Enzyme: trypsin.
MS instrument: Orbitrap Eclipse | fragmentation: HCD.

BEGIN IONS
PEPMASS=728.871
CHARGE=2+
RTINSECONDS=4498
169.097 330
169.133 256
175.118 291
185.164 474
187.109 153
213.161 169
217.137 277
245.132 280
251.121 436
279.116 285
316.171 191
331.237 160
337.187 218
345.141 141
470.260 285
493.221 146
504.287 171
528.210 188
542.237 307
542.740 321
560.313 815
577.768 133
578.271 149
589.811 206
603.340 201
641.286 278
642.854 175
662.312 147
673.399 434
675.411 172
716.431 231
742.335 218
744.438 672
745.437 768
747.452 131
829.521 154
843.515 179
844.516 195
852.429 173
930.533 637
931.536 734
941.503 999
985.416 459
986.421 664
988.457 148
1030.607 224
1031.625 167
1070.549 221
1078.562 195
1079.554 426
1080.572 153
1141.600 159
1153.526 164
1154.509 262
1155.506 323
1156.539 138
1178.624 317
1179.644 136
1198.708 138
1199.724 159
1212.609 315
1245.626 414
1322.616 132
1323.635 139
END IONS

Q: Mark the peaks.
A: 175.118 is y1 +R; 941.503 is y8; 1070.549 is y9 +E; 1141.600 is y10 +A; 1212.609 is y11 +A; 245.132 is b2 +LM; 316.171 is b3 +A; 742.335 is b7; 217.137 is a2

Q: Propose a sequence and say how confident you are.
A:
1) LMAAEPEQLGLER	near certain